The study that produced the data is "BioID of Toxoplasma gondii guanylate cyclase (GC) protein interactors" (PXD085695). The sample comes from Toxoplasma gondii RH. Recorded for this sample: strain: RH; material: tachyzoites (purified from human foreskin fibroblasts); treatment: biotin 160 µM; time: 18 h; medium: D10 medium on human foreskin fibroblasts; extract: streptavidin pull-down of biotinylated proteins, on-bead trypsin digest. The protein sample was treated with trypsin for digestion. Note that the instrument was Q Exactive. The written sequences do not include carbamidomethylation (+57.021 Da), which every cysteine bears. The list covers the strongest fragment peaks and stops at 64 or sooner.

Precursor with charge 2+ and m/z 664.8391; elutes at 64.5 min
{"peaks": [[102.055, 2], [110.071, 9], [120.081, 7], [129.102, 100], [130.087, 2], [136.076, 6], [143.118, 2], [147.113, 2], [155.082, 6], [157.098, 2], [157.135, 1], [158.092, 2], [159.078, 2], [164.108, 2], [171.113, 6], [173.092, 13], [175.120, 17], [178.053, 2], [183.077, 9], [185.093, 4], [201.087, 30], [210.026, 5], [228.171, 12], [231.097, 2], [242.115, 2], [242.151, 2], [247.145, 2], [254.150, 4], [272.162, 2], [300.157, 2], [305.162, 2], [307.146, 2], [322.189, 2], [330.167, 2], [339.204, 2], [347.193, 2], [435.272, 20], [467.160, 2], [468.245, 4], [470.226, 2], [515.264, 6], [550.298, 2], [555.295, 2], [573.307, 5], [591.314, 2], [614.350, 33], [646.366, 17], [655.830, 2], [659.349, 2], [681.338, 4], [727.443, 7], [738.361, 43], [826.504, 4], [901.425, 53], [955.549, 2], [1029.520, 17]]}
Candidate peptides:
* EAVKYGMDIFR (very strong, 99%)
Calculated monoisotopic mass: 1327.6595 Da; Error: +3.2 ppm; Share of listed intensity explained: 54%; Backbone bonds with an ion: 9 of 10; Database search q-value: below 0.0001; Measured neutral mass: 1327.664 Da
Peak identities: 102.06 [a1], 120.08 [immonium F], 136.08 [immonium Y], 143.12 [int AV-CO], 158.09 [y1-NH3], 171.11 [int AV], 173.09 [a2], 175.12 [y1], 183.08 [b2-H2O], 201.09 [b2], 228.17 [int VK], 272.16 [a3], 300.16 [b3], 305.16 [y2-NH3], 322.19 [y2], 435.27 [y3], 467.16 [int YGMD], 515.26 [y8++], 550.30 [y4], 573.31 [b5-H2O], 591.31 [b5], 655.83 [prec-H2O++], 681.34 [y5], 738.36 [y6], 901.43 [y7], 1029.52 [y8]